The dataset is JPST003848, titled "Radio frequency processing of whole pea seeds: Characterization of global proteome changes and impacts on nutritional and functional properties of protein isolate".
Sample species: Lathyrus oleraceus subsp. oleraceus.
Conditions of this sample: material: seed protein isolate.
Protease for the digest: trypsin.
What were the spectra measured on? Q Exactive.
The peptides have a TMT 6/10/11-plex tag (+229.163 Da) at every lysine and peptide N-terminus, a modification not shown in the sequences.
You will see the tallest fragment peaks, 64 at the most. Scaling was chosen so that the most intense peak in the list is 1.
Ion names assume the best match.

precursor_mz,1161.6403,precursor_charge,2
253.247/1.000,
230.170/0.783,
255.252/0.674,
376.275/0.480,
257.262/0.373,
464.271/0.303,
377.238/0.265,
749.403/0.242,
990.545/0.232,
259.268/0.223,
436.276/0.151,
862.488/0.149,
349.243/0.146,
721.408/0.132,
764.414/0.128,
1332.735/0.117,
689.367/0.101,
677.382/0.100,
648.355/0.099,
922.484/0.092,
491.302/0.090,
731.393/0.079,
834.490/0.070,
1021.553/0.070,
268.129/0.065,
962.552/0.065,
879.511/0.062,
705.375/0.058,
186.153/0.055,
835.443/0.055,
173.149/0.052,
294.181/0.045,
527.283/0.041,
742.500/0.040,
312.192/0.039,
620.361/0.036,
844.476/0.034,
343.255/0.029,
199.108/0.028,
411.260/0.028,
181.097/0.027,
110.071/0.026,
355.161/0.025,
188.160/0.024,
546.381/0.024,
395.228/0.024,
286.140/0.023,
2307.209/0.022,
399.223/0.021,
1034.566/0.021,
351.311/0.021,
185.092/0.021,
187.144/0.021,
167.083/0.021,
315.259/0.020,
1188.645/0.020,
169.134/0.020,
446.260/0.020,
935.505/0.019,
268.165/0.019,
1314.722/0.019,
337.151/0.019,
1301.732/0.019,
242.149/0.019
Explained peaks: {"cleaved tag": 230.170, "y1": 376.275, "b2": 464.271, "b1": 377.238, "b5": 749.403, "b7": 990.545, "a2": 436.276, "b6": 862.488, "a1": 349.243, "a5": 721.408, "y4": 764.414, "y10": 1332.735, "y3": 677.382, "b4": 648.355, "y6": 922.484, "y2": 491.302, "b5-18": 731.393, "a6": 834.490, "y7": 1021.553, "int PST-18": 268.129, "a7": 962.552, "y5": 835.443, "int PTI-18": 294.181, "int PSTLQ": 527.283, "int PTI": 312.192, "a4": 620.361, "b6-18": 844.476, "int PTIV": 411.260, "int PST": 286.140, "int PSTL": 399.223, "b9": 1188.645, "b2-18": 446.260, "y10-18": 1314.722, "b10": 1301.732}
Possible peptides:
1) FSPSTLQPTIVSASWDK (confidence 99%)
Molecular formula: C101[13C]8H170N22[15N]2O31
Monoisotopic mass: 2321.2673 Da
Precursor error: -0.5 ppm
Share of listed intensity explained: 58%
Backbone bonds with an ion: 14 of 16
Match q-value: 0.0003
Protein: Guanine nucleotide-binding protein subunit beta (KIW84_070133, A0A9D4VEV3)
Residues: 157-173
Organism: Pisum sativum
Measured neutral mass: 2321.266 Da
Order not fixed by the main ion series: P3-S4, P8-T9